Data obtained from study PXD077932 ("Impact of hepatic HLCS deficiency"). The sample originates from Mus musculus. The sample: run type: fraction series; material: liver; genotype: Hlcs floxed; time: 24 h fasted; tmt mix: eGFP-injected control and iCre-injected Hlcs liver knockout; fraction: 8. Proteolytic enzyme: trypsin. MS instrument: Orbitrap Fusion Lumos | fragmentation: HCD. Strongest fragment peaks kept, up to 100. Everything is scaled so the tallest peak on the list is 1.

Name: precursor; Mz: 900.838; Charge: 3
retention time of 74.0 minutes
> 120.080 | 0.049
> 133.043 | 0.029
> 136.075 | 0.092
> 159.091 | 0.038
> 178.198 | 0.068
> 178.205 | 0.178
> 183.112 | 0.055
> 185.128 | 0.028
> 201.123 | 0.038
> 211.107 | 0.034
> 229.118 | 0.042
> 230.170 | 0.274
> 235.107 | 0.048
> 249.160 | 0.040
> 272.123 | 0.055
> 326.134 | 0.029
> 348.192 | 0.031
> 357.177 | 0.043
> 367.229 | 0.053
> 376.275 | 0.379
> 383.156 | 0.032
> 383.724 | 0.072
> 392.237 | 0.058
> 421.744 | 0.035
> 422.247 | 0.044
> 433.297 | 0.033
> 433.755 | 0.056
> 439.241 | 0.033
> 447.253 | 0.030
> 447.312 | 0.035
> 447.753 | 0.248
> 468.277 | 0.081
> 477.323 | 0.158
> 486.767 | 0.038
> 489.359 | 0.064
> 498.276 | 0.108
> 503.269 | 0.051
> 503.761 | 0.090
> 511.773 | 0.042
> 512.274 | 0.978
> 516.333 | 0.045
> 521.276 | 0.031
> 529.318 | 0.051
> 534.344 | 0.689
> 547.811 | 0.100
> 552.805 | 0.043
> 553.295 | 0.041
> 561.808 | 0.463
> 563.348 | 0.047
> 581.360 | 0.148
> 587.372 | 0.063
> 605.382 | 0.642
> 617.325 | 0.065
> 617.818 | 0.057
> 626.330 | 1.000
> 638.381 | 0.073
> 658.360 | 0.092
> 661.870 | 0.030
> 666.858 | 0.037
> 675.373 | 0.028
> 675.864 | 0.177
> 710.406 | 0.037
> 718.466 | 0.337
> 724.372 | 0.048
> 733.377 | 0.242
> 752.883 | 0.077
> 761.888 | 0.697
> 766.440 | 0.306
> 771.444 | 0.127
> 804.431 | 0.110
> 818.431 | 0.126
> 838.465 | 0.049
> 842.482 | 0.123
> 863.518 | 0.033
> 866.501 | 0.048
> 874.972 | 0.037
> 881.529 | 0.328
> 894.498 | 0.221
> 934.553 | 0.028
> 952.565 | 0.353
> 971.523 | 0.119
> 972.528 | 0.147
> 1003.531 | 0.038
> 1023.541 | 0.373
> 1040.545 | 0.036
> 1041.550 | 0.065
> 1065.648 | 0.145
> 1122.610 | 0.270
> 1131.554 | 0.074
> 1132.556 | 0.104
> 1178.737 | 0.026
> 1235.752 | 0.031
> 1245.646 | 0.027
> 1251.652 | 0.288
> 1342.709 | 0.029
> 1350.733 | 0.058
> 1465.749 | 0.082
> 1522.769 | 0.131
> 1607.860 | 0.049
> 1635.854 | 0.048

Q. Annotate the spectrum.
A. 136.075 imm. Y; 185.128 int. IA; 201.123 int. EV-CO; 211.107 int. EV-H2O; 229.118 int. EV; 230.170 tag ion; 235.107 int. AY; 272.123 int. VDG; 348.192 int. IAY; 357.177 int. QEV; 367.229 b1; 376.275 y1; 383.724 b5 2+; 439.241 b6-NH3 2+; 447.753 b6 2+; 468.277 b2; 477.323 y2; 503.269 b7-H2O 2+; 503.761 b7-NH3 2+; 512.274 b7 2+; 516.333 y3-H2O; 534.344 y3; 552.805 b8-H2O 2+; 553.295 b8-NH3 2+; 561.808 b8 2+; 563.348 b3-H2O; 581.360 b3; 587.372 y4-H2O; 605.382 y4; 617.325 b9-H2O 2+; 617.818 b9-NH3 2+; 626.330 b9 2+; 638.381 b4; 666.858 b10-H2O 2+; 675.864 b10 2+; 718.466 y5; 724.372 b11-H2O 2+; 733.377 b11 2+; 752.883 b12-H2O 2+; 761.888 b12 2+; 766.440 b5; 818.431 b13 2+; 863.518 y6-H2O; 866.501 a6; 874.972 b14 2+; 881.529 y6; 894.498 b6; 934.553 y7-H2O; 952.565 y7; 1023.541 b7; 1065.648 y8; 1122.610 b8; 1178.737 y9; 1235.752 y10; 1251.652 b9; 1350.733 b10; 1465.749 b11; 1522.769 b12; 1607.860 a13; 1635.854 b13

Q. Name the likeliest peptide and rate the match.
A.
1) [TMT6plex]-HTLGQQEVEVDGLIAYIAGTK[TMT6plex], 0.99

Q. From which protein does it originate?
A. N-acetylglucosamine-6-phosphate deacetylase (Amdhd2, Q8JZV7), residues 306 to 326.

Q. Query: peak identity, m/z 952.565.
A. For m/z 952.565, the assignment is y7: the last 7 residues (AYIAGTK), charge 1+.